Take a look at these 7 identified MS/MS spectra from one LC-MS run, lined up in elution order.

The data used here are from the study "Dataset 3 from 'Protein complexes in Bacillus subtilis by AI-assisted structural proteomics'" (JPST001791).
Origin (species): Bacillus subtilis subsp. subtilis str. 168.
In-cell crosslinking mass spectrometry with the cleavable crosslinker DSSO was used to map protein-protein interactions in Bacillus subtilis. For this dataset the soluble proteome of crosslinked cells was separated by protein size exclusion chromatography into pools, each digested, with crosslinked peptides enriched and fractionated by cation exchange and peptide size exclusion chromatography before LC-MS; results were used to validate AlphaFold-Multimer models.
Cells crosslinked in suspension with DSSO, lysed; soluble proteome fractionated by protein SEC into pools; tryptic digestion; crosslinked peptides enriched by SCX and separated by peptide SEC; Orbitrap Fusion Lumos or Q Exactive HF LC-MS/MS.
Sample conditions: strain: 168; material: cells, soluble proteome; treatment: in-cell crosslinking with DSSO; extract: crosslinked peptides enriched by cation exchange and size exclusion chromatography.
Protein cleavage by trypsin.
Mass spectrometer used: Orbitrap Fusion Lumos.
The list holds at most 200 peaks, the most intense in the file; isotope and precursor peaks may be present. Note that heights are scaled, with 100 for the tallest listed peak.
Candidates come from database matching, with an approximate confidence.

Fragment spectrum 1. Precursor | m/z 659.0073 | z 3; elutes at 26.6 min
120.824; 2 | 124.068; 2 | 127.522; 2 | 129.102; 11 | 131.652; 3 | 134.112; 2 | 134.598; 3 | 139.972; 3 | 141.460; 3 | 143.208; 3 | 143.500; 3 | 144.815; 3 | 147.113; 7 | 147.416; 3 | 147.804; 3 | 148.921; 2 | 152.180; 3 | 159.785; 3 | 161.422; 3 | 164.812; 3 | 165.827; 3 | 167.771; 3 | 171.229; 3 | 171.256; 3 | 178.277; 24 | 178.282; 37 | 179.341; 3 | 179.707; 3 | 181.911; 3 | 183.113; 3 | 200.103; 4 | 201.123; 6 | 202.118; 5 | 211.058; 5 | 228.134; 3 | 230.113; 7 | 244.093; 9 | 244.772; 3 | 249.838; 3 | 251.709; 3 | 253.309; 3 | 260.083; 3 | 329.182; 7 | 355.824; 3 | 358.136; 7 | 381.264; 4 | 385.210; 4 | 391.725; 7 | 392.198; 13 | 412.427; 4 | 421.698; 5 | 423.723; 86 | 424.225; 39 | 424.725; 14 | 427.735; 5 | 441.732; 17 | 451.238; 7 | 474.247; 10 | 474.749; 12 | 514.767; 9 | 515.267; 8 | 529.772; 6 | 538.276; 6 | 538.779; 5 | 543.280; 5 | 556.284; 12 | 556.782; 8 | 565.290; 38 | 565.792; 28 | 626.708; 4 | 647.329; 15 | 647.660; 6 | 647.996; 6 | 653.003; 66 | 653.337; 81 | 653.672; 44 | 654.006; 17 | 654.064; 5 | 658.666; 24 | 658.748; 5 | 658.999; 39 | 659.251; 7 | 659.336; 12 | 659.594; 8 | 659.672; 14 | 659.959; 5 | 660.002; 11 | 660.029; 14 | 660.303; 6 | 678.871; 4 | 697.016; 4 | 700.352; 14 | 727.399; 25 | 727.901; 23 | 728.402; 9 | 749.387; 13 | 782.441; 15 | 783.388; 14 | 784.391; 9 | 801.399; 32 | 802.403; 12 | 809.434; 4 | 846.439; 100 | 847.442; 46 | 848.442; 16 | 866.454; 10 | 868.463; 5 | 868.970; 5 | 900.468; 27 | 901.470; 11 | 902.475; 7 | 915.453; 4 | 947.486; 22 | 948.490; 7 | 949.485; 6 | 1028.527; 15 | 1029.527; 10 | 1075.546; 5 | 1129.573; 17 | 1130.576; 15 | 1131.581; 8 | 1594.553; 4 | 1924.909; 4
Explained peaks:
ion	m/z
y1	147.11
y7	749.39
y8	846.44
y8++	423.72
y9	947.49
y9++	474.25
y10	1075.55
y10++	538.28
b6	700.35
b7	801.40
b8	900.47
b9	1028.53
b9++	514.77
b10	1129.57
b10++	565.29
y1-H2O	129.10
y8-CH4SO	782.44
y8-CH4SO++	391.73
y17-NH3++	915.45
b7-H2O	783.39
b7-H2O++	392.20
b8-H2O++	441.73
b10-H2O++	556.28
precursor-H2O+++	653.00
int(VT-H2O)	183.11
int(VT)	201.12
int(QT-CO)	202.12
int(VQ)	228.13
int(QT)	230.11
int(GGE)	244.09
int(TVQ)	329.18
y8++ iso1	424.23
y8++ iso2	424.73
b9++ iso1	515.27
y10++ iso1	538.78
b10-H2O++ iso1	556.78
b10++ iso1	565.79
precursor-H2O+++ iso1	653.34
precursor-H2O+++ iso2	653.67
precursor-H2O+++ iso3	654.01
b7-H2O iso1	784.39
b7 iso1	802.40
y8 iso1	847.44
y8 iso2	848.44
b8 iso1	901.47
b8 iso2	902.48
y9 iso1	948.49
y9 iso2	949.49
b9 iso1	1029.53
b10 iso1	1130.58
b10 iso2	1131.58
What it could be:
  KVDEEVTVQTPGGEM[Oxidation]LVK (0.90)
PTMs: oxidation on M15
Calculated mass: 1973.9980 Da
Share of listed intensity explained: 67%
Residues whose order the peaks leave open: K1-V6, G12-V17

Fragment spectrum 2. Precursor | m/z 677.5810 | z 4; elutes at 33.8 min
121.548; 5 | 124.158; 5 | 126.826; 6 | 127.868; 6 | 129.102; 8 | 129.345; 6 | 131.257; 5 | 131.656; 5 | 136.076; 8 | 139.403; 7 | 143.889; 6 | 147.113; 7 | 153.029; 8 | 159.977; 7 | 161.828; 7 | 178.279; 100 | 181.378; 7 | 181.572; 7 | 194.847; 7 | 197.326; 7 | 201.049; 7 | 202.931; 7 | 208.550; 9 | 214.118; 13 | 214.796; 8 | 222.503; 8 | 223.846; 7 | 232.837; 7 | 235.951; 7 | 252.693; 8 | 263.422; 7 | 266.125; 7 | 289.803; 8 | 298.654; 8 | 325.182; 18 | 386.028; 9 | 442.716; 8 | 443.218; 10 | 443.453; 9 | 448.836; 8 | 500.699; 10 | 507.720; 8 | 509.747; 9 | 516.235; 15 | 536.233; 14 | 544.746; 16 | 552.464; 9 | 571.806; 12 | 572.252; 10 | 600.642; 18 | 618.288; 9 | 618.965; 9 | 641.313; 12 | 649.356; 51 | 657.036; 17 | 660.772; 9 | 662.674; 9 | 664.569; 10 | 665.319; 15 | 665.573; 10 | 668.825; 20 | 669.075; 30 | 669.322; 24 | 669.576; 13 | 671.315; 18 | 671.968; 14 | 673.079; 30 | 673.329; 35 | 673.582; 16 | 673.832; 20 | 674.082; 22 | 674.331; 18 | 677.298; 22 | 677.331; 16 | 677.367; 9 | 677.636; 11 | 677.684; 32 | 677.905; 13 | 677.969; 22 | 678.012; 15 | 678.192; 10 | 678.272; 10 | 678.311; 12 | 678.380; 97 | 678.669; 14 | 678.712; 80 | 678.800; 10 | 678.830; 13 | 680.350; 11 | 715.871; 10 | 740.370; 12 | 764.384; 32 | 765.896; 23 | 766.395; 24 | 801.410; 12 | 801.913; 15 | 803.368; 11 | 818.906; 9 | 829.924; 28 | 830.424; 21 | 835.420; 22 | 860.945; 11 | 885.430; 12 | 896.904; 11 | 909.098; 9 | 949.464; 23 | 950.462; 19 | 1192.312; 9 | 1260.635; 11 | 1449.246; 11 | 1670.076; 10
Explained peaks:
ion	m/z
y1	147.11
y5	649.36
y5++	325.18
y6	764.38
y7	835.42
y8	949.46
b2	266.13
b5	671.32
b7++	442.72
b8++	516.24
b9++	544.75
y1-H2O	129.10
y13-NH3++	680.35
y15-H2O++	765.90
y16-H2O++	801.41
y17-H2O++	829.92
b8-NH3++	507.72
b9-NH3++	536.23
precursor-H2O++++	673.08
precursor-NH3++++	673.33
imm Y	136.08
precursor-NH3++++ iso1	673.58
precursor-NH3++++ iso2	673.83
precursor-NH3++++ iso3	674.08
y15-H2O++ iso1	766.40
y16-H2O++ iso1	801.91
y17-H2O++ iso1	830.42
y8 iso1	950.46
What it could be:
  QHLYEVNM[Oxidation]GATAVGTGLNADPEYIK (0.90)
PTMs: oxidation on M8
Calculated mass: 2706.2959 Da
Share of listed intensity explained: 32%
Residues whose order the peaks leave open: Q1-H2, L3-E5, V6-N7, A10-L17, P21-I24

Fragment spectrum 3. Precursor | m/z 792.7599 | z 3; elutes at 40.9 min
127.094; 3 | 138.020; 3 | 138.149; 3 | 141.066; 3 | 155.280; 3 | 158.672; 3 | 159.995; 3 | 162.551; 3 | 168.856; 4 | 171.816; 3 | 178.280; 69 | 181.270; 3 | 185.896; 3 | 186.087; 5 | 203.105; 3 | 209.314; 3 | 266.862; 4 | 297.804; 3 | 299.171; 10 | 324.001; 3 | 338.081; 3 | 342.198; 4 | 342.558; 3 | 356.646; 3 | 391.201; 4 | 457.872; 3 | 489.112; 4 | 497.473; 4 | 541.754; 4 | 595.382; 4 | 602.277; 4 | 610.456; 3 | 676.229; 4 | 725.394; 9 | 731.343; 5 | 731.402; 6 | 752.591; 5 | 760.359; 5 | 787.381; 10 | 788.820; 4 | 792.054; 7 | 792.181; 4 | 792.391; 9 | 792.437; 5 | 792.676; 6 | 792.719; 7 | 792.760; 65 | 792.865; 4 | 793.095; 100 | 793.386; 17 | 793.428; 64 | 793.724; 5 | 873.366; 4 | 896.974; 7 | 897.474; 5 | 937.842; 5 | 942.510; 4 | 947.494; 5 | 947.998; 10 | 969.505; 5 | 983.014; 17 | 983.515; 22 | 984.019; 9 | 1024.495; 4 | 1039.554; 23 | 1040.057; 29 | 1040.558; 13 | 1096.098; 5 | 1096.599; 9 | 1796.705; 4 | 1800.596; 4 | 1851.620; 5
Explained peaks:
ion	m/z
y15++	896.97
y16++	947.49
y17++	983.01
y18++	1039.55
y19++	1096.10
b2	186.09
b3	299.17
precursor+++	792.76
precursor+++ iso1	793.10
precursor+++ iso2	793.43
y15++ iso1	897.47
y16++ iso1	948.00
y17++ iso1	983.52
y17++ iso2	984.02
y18++ iso1	1040.06
y18++ iso2	1040.56
y19++ iso1	1096.60
What it could be:
  NAIIATGSRPIELPNFKYSER (0.90)
PTMs: none
Calculated mass: 2375.2597 Da
Share of listed intensity explained: 56%
Residues whose order the peaks leave open: N1-A2, G7-R21

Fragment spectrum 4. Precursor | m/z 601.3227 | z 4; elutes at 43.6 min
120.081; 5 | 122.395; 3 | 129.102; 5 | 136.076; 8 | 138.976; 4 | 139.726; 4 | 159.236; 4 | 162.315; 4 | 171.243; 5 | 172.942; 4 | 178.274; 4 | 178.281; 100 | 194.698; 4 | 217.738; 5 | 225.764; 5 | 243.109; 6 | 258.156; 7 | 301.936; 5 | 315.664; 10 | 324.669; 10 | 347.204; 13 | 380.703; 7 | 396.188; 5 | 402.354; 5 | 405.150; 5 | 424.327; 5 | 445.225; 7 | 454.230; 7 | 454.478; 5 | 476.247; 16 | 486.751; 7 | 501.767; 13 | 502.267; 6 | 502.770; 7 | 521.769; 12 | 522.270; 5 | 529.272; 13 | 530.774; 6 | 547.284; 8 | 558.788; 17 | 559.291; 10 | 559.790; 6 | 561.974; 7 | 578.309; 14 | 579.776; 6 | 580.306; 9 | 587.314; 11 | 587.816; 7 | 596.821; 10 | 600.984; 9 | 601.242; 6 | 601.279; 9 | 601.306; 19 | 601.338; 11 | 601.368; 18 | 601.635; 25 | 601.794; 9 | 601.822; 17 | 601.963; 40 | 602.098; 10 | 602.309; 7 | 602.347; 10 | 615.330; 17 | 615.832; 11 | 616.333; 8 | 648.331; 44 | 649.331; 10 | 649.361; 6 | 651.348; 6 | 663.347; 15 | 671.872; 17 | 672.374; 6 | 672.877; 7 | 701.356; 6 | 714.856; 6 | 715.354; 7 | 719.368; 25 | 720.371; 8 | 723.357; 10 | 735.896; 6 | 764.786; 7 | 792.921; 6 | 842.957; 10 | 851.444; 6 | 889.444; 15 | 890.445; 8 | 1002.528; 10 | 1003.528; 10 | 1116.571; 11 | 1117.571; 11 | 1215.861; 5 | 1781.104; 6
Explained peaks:
ion	m/z
y3	347.20
y4	476.25
y5	547.28
y6	648.33
y6++	324.67
y7	719.37
y11++	530.77
y12++	587.31
b5	663.35
b6++	380.70
b7	889.44
b7++	445.23
b8	1002.53
b8++	501.77
b9	1116.57
b9++	558.79
b10++	615.33
b11++	671.87
b13++	735.90
b14++	792.92
y2-H2O	258.16
y5-H2O	529.27
y6-H2O++	315.66
y7-H2O	701.36
y11-H2O++	521.77
y12-H2O++	578.31
precursor-H2O++++	596.82
int(AGN)	243.11
int(PELN)	454.23
imm Y	136.08
b8++ iso1	502.27
b8++ iso2	502.77
y11-H2O++ iso1	522.27
b9++ iso1	559.29
b9++ iso2	559.79
y12++ iso1	587.82
b10++ iso1	615.83
b10++ iso2	616.33
y6 iso1	649.33
b11++ iso1	672.37
b11++ iso2	672.88
y7 iso1	720.37
b7 iso1	890.45
b8 iso1	1003.53
b9 iso1	1117.57
What it could be:
  IRETYPELNIIAGNVATAEATR (0.99)
PTMs: none
Calculated mass: 2401.2601 Da
Share of listed intensity explained: 51%
Residues whose order the peaks leave open: I1-Y5, A12-G13, A20-R22

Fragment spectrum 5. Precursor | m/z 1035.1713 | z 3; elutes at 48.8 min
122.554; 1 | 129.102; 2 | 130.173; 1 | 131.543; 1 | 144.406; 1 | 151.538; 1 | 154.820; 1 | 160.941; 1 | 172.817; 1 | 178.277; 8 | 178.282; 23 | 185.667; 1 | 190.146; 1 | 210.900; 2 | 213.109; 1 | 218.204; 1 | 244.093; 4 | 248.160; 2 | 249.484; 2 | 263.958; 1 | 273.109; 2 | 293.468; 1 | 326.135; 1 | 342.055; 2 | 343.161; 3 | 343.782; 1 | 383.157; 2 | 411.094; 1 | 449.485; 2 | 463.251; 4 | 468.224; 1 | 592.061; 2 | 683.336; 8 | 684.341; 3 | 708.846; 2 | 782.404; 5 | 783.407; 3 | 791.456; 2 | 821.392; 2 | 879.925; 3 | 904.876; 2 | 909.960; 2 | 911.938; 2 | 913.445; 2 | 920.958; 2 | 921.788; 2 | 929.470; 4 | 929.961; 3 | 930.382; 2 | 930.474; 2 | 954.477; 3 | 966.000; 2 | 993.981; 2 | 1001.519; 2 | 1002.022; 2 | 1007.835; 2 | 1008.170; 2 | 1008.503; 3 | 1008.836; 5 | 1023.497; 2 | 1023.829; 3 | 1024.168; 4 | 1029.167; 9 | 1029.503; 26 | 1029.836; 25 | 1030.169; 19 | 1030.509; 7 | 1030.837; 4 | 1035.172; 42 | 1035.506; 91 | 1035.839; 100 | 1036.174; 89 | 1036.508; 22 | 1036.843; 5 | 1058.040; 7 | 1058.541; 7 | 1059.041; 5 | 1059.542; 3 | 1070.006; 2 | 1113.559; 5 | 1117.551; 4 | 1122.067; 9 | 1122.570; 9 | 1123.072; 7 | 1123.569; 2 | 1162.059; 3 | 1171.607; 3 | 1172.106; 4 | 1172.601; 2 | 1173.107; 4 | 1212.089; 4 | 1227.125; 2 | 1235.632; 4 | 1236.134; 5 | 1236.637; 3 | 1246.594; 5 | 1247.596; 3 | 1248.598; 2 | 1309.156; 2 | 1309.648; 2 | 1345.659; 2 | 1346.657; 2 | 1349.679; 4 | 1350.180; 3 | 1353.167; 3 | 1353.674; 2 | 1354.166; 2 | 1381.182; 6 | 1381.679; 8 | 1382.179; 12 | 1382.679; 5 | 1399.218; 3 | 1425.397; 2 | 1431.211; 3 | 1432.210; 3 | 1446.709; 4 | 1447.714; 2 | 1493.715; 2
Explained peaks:
ion	m/z
y2	248.16
y4	463.25
y6	683.34
y7	782.40
y8	929.47
y10	1117.55
y11	1246.59
y12	1345.66
y13	1446.71
y20++	1058.04
y21++	1122.07
y22++	1171.61
y23++	1235.63
y24++	1309.16
y26++	1381.18
b2	244.09
b3	343.16
b17++	879.93
b19++	993.98
y1-H2O	129.10
y21-NH3++	1113.56
y23-NH3++	1227.13
b3-NH3	326.14
b4-NH3	383.16
precursor-H2O+++	1029.17
precursor-NH3+++	1029.50
precursor+++	1035.17
y6 iso1	684.34
y7 iso1	783.41
y8 iso1	930.47
precursor-NH3+++ iso1	1029.84
precursor-NH3+++ iso2	1030.17
precursor-NH3+++ iso3	1030.51
precursor+++ iso1	1035.51
precursor+++ iso2	1035.84
precursor+++ iso3	1036.17
y20++ iso1	1058.54
y20++ iso2	1059.04
y20++ iso3	1059.54
y21++ iso1	1122.57
y21++ iso2	1123.07
y21++ iso3	1123.57
y22++ iso1	1172.11
y22++ iso2	1172.60
y22++ iso3	1173.11
y23++ iso1	1236.13
y23++ iso2	1236.64
y11 iso1	1247.60
y11 iso2	1248.60
y24++ iso1	1309.65
y12 iso1	1346.66
y26++ iso1	1381.68
y26++ iso2	1382.18
y26++ iso3	1382.68
y13 iso1	1447.71
What it could be:
  QDVGSM[Oxidation]QVQGGALRDVTVESTFVGYSQTK (0.99)
PTMs: oxidation on M6
Calculated mass: 3102.4928 Da
Share of listed intensity explained: 77%
Residues whose order the peaks leave open: Q1-D2, G4-S5, G10-V16, S20-T21, G24-Y25, S26-Q27, T28-K29

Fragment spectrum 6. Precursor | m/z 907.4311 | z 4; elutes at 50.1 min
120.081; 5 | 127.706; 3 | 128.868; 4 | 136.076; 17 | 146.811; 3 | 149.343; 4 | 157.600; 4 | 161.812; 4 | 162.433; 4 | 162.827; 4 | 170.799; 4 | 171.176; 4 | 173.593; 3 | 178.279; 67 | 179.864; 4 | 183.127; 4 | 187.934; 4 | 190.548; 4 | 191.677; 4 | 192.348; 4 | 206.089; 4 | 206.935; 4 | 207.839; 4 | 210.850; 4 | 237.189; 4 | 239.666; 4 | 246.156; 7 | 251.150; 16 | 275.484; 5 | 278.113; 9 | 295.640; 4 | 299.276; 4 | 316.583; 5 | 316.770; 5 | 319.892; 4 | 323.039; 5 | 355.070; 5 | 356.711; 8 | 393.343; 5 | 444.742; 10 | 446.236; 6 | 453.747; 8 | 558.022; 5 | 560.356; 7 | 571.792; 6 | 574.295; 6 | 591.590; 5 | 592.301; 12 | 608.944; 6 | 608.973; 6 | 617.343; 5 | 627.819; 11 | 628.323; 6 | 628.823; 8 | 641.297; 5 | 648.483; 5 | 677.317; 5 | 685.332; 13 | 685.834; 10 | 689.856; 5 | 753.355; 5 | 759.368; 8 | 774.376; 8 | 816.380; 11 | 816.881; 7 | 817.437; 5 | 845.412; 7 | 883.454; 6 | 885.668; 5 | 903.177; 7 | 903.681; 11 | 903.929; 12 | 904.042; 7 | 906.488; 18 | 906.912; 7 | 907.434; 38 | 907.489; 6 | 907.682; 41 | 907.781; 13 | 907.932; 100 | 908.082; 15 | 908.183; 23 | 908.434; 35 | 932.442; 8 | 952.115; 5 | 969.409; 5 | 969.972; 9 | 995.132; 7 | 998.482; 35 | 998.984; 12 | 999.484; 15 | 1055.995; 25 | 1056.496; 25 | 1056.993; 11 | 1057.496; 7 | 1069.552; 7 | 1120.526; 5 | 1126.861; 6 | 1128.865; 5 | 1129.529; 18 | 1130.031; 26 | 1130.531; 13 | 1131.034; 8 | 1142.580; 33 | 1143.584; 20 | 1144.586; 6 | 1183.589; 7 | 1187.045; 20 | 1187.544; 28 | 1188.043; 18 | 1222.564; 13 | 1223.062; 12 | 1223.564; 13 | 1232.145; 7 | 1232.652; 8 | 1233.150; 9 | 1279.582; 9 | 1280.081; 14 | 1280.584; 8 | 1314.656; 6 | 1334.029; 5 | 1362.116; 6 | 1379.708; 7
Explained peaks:
ion	m/z
y2	246.16
y4	446.24
y5	574.30
y7	774.38
y8	845.41
y9	932.44
y11	1142.58
y11++	571.79
y13++	689.86
y18++	969.97
y19++	998.48
y20++	1056.00
y21++	1129.53
y21+++	753.36
y22++	1187.05
y23++	1222.56
y24++	1279.58
b2	251.15
b5	560.36
b8++	453.75
b9	1069.55
b10	1183.59
b10++	592.30
b11++	627.82
b12++	685.33
b14++	816.38
y21-H2O++	1120.53
b7-H2O	817.44
b8-H2O++	444.74
precursor-NH3++++	903.18
precursor++++	907.43
int(YN)	278.11
imm F	120.08
imm Y	136.08
b11++ iso1	628.32
b11++ iso2	628.82
b12++ iso1	685.83
b14++ iso1	816.88
precursor++++ iso1	907.68
precursor++++ iso2	907.93
precursor++++ iso3	908.18
y19++ iso1	998.98
y19++ iso2	999.48
y20++ iso1	1056.50
y20++ iso2	1056.99
y20++ iso3	1057.50
y21++ iso1	1130.03
y21++ iso2	1130.53
y21++ iso3	1131.03
y11 iso1	1143.58
y11 iso2	1144.59
y22++ iso1	1187.54
y22++ iso2	1188.04
y23++ iso1	1223.06
y23++ iso2	1223.56
y24++ iso1	1280.08
y24++ iso2	1280.58
What it could be:
  LHPLVC[+71.0371]TAYNADFDGDQM[+15.9949]AVHVPLSAEAQAEAR (0.90)

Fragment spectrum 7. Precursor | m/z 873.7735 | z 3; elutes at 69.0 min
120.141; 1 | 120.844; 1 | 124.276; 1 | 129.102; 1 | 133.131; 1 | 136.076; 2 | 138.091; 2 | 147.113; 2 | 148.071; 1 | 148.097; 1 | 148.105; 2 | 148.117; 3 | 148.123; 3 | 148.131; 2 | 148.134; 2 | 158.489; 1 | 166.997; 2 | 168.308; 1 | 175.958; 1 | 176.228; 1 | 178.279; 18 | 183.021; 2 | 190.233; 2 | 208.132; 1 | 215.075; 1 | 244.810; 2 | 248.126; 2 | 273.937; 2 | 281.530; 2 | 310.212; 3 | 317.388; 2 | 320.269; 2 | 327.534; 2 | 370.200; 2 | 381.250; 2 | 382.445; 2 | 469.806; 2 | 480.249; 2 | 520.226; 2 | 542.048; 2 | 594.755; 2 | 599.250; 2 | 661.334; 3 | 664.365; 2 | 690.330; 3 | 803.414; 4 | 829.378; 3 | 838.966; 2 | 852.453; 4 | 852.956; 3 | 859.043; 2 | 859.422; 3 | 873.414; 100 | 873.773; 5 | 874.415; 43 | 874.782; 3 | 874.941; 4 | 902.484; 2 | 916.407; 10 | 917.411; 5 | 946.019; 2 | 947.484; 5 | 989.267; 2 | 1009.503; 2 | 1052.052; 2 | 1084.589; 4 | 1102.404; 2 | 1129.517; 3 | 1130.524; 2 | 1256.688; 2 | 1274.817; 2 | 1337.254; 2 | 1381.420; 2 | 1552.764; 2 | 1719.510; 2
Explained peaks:
ion	m/z
y1	147.11
y4	480.25
y7	829.38
y8	916.41
y10	1129.52
b8	947.48
b11	1256.69
b12++	664.37
b15++	852.45
y1-H2O	129.10
precursor+++	873.77
int(PLV)	310.21
int(PLVA)	381.25
imm Y	136.08
b15++ iso1	852.96
y8 iso1	917.41
y10 iso1	1130.52
What it could be:
  DVKNEFTLPLVAYNVSGEYSM[Oxidation]VK (0.90)
PTMs: oxidation on M21
Calculated mass: 2618.2938 Da
Share of listed intensity explained: 17%
Residues whose order the peaks leave open: D1-L8, P9-V11, N14-V15, G17-Y19, S20-V22